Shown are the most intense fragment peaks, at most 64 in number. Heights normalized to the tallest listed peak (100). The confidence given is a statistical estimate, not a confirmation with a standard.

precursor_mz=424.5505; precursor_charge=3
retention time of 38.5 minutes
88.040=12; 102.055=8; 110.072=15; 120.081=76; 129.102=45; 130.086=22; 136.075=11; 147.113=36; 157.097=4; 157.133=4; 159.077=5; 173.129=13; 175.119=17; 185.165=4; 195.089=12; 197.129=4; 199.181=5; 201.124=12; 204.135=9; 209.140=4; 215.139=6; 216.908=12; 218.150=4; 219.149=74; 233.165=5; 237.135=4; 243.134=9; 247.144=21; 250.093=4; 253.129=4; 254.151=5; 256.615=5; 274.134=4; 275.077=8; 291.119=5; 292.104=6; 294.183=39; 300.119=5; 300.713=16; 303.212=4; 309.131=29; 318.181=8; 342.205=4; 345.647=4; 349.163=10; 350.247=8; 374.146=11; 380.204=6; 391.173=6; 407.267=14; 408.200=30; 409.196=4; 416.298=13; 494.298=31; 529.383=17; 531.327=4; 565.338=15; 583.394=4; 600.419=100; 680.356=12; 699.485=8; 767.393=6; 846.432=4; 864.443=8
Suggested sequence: NGHVPSDASLFK (high)
PTMs: none | Calculated mass: 1270.6306 Da | Cleavages seen: 9 of 11 | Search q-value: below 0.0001 | Measured neutral mass: 1270.630 Da | Order not fixed by the main ion series: N1-H3
Ions assigned:
  147.113 y1
  294.183 y2
  407.267 y3
  204.135 y3^2
  494.298 y4
  565.338 y5
  680.356 y6
  767.393 y7
  864.443 y8
  309.131 b3
  408.200 b4
  253.129 b5^2
  129.102 y1-H2O
  130.086 y1-NH3
  846.432 y8-H2O
  291.119 b3-H2O
  292.104 b3-NH3
  391.173 b4-NH3
  345.647 b7-NH3^2
  380.204 a4
  159.077 internal-AS
  173.129 internal-SL-CO
  195.089 internal-GH
  197.129 internal-VP
  201.124 internal-SL
  209.140 internal-HV-CO
  237.135 internal-HV
  300.119 internal-PSD
  88.040 immonium D
  110.072 immonium H
  120.081 immonium F
Apparently also in the isolation window: FVALLKR (2+, m/z 423.78): y1 175.119, b2 247.144, y2 303.212, b3 318.181, y3 416.298, y4 529.383, y5 600.419, y6 699.485

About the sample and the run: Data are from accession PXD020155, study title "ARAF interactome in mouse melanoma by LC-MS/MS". The sample derives from Mus musculus. Recorded for this sample: strain: NRAS-mutated mouse melanoma cells; material: cultured melanoma cells; medium: HAM F-12 with 10% fetal bovine serum; extract: anti-ARAF immunoprecipitation, on-bead tryptic digest. The protease here was trypsin. Instrument = Q Exactive HF-X; fragmentation = HCD.